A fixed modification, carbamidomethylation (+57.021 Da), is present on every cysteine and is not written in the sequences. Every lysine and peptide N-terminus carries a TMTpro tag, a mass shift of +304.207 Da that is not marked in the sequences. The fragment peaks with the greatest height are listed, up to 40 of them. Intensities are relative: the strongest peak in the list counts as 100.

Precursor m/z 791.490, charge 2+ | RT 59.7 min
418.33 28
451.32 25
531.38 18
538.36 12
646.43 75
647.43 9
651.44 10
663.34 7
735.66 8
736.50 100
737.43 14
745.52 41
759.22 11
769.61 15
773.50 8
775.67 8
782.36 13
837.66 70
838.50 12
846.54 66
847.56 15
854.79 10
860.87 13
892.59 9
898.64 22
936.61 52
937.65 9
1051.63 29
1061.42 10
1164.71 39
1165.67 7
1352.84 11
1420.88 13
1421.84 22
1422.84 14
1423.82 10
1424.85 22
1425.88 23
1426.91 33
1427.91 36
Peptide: LLDVTPTSK
Reliability: firm
Formula: C59[13C]14H126N12[15N]4O21 | Share of listed intensity explained: 67% | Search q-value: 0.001 | Protein match: Cone cGMP-specific 3',5'-cyclic phosphodiesterase subunit alpha' (PDE6C, P51160) | Protein positions: 114-122 | Organism: Homo sapiens
Fragment assignments:
418.33	b1
451.32	y1
531.38	b2
538.36	y2
646.43	b3
647.43	b3 13C
736.50	y4
737.43	y4 13C
745.52	b4
782.36	p-H2O^2+
837.66	y5
838.50	y5 13C
846.54	b5
847.56	b5 13C
936.61	y6
937.65	y6 13C
1051.63	y7
1164.71	y8
1165.67	y8 13C

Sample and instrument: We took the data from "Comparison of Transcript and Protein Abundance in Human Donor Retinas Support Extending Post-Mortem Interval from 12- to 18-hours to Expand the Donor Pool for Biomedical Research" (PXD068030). Species: Homo sapiens. Experimental condition: material: retina (macular punch inferior to fovea); mixed in multiplex: post-mortem interval 12 h and 18 h, 7 donors; fraction: high pH fraction 31% acetonitrile. Enzyme used for proteolysis: trypsin. Instrument: Orbitrap Eclipse; fragmentation: CID. Expect fragment mass errors of up to 0.5 m/z.